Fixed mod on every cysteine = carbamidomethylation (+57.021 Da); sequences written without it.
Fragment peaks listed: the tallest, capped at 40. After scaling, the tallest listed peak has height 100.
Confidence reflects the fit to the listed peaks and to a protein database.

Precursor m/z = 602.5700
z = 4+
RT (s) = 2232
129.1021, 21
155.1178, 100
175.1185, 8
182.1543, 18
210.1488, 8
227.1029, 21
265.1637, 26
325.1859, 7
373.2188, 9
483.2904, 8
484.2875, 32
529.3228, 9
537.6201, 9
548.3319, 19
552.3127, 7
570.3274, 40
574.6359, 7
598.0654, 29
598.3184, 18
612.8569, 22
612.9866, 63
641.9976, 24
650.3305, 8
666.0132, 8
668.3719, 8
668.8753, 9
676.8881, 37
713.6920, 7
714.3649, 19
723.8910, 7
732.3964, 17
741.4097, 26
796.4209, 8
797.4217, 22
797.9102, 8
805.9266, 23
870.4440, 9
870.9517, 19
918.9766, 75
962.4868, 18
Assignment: (+42.01)-ILGSASPEEEQEKPILDRPTR
Est. probability: 99%
Modified residues: acetylation on the N-terminus | Theoretical neutral mass: 2406.2391 Da | Mass error: +4.9 ppm | Bonds covered: 13 of 20
Ions assigned: 175.12 [y1+ +R] | 373.22 [y3+ +PT] | 529.32 [y4+ +R] | 265.16 [y4++] | 484.29 [y8++] | 548.33 [y9++ +K] | 612.86 [y10++ +E] | 676.89 [y11++ +Q] | 741.41 [y12++ +E] | 805.93 [y13++ +E] | 537.62 [y13+++] | 870.44 [y14++ +E] | 918.98 [y15++ +P] | 612.99 [y15+++] | 962.49 [y16++ +S] | 642.00 [y16+++] | 713.69 [y19+++ +GSA] | 732.40 [y12-H2O++] | 797.42 [y13-NH3++] | 598.07 [precursor-H2O++++] | 227.10 [int PE] | 598.32 [precursor-H2O++++ iso1]

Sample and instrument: This sample is of Homo sapiens origin. Protein digestion was performed with trypsin. Spectra were acquired by HCD fragmentation.